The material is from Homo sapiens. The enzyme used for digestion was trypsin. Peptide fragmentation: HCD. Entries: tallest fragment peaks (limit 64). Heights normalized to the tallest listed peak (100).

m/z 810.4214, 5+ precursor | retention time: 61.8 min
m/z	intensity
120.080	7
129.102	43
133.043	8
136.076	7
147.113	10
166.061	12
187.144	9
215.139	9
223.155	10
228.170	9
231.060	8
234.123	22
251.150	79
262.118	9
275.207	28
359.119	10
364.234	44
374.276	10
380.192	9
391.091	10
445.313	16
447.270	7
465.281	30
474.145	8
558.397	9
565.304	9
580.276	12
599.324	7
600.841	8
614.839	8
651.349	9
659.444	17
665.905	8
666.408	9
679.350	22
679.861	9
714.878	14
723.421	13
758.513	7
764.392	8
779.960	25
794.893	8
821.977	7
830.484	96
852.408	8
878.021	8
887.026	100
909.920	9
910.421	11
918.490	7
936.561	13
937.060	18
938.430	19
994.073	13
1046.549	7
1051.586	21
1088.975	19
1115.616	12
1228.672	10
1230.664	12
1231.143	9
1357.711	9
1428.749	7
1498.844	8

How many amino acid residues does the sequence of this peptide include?
36 amino acid residues.

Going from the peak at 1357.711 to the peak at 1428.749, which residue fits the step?
The match is alanine (A): gap 71.038, residue mass 71.037.

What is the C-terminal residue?
Lysine (K).

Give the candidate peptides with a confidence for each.
LHITPEKFYVEAC(+57.02)DDGADDVLTIDRVSTEVTLAVKK
Confidence: firm, 99%

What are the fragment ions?
887.026 -> y16++, 830.484 -> y15++, 251.150 -> b2+, 364.234 -> b3+, 129.102 -> y1-H2O+, 465.281 -> b4+, 275.207 -> y2+, 779.960 -> y14++, 1051.586 -> y19++, 1088.975 -> b19++, 938.430 -> b16++, 937.060 -> y17++ iso1, 659.444 -> y6+, 445.313 -> y4+, 714.878 -> b12++, 994.073 -> y18++, 936.561 -> y17++, 723.421 -> y13++, 1115.616 -> y21++, 910.421 -> b15++ iso1, 374.276 -> y3+, 1228.672 -> b10+, 359.119 -> int DDGA, 223.155 -> a2+, 391.091 -> int C(+57.02)DD, 147.113 -> y1+, 215.139 -> int IT, 565.304 -> b9++, 187.144 -> int IT-CO, 558.397 -> y5+, 228.170 -> int VK, 909.920 -> b15++, 1357.711 -> b11+, 666.408 -> y12++ iso1, 852.408 -> b14++, 665.905 -> y12++, 878.021 -> y16-H2O++, 231.060 -> int DD, 614.839 -> b10++, 133.043 -> imm C(cam), 794.893 -> b13++, 764.392 -> int PEKFYV, 821.977 -> y15-NH3++, 1428.749 -> b12+, 758.513 -> y7+, 120.080 -> imm F, 136.076 -> imm Y, 447.270 -> b4-H2O+

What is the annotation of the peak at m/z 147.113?
m/z 147.113, ion y1+, the last residue (K), charge 1+.